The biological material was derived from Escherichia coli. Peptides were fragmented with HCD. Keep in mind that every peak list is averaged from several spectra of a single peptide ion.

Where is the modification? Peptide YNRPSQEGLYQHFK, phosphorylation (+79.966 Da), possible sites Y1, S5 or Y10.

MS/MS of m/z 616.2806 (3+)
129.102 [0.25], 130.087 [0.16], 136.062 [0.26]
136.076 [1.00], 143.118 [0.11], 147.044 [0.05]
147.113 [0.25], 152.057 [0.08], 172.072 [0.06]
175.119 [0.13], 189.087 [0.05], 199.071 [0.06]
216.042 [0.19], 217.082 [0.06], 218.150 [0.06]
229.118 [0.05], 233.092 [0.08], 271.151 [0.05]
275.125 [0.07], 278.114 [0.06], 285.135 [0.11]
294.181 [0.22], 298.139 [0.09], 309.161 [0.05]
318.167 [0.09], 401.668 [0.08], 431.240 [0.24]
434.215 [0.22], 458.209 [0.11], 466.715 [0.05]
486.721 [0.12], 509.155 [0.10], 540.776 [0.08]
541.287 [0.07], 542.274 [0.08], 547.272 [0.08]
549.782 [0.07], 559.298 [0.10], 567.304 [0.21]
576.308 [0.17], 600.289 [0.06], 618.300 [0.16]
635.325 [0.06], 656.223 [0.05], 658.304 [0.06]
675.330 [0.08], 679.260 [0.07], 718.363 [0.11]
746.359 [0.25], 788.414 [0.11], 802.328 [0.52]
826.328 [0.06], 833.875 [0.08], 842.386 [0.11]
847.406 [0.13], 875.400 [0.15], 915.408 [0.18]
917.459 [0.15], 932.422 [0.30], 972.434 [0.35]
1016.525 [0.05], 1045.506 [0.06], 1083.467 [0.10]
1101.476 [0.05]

site: Y10 | peptide: YNRPSQEGLY(+79.97)QHFK. Modification at Y10 explains y5 at 802.328, b8 at 932.422 and y7 at 972.434; modification at S5 does not. For y5 at 802.328, b8 at 932.422 and y7 at 972.434, Y10 gives a match and placement on Y1 gives none.

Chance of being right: 99%
Matched peaks:
129.102: y1-H2O
130.087: y1-NH3
136.076: Y immonium
147.113: y1
216.042: Y(ph) immonium
271.151: int. NR
278.114: b2
285.135: int. HF
294.181: y2
401.668: y5 2+
431.240: y3
434.215: b3
458.209: y6 2+
466.715: b8 2+
486.721: y7 2+
509.155: int. Y(+79.97)QH
541.287: y4-H2O
542.274: y4-NH3
559.298: y4
600.289: b5-H2O
618.300: b5
656.223: int. Y(+79.97)QHF
718.363: a6
746.359: b6
802.328: y5
833.875: y13-NH3 2+
842.386: y13 2+
847.406: a7
875.400: b7
915.408: y6
932.422: b8
972.434: y7
1045.506: b9
1083.467: y8-H2O
1101.476: y8